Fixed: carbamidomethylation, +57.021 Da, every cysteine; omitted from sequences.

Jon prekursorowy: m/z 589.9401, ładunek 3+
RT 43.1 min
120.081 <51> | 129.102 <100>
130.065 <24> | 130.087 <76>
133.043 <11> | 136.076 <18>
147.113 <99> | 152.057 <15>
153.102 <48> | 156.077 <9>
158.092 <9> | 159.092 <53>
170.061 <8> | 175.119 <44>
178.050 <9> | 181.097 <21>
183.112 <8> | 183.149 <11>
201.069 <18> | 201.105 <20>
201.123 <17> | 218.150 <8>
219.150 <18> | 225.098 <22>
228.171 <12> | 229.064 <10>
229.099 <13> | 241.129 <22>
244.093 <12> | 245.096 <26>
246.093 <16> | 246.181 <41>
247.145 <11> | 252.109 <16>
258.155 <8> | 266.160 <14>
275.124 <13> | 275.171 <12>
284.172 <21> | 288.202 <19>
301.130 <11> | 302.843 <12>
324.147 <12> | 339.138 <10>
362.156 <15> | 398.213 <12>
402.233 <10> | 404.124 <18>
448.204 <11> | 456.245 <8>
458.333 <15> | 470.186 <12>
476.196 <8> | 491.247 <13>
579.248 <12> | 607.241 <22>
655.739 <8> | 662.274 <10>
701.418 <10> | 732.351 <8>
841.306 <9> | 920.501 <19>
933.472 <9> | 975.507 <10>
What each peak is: 129.10 [y1-18] | 130.09 [y1-17] | 133.04 [immonium C(cam)] | 147.11 [y1] | 159.09 [immonium W] | 228.17 [y2-18] | 229.06 [b2-17] | 244.09 [int(GAD)] | 246.09 [b2] | 246.18 [y2] | 362.16 [int(SHH)] | 404.12 [int(CGAD)] | 458.33 [y4] | 470.19 [b4] | 579.25 [a5] | 607.24 [b5] | 655.74 [b11(2+)] | 701.42 [y7] | 975.51 [y9]
Shortlist:
- MNSHHWNCGADLVVK (confident)
Formula: C75H114N24O22S2
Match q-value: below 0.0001
Stretches of unproven order: M1-N2, S3-H4, N7-C8, G9-D11, L12-V13

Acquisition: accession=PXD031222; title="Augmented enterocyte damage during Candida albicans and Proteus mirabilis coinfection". Species listed for the study: Candida albicans and Proteus mirabilis HI4320. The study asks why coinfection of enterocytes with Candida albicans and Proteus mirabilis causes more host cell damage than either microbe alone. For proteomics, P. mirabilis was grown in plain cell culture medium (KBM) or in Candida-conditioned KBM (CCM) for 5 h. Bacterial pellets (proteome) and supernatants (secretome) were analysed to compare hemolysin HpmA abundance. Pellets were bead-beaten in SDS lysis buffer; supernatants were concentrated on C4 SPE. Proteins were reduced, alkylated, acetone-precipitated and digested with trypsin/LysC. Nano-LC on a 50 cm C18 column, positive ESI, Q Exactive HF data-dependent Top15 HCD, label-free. The sample: strain: HI4320; medium: KBM cell culture medium; treatment: none (unconditioned medium); time: 5 h. Peptides were generated by digestion with trypsin. For these measurements the instrument was Q Exactive HF.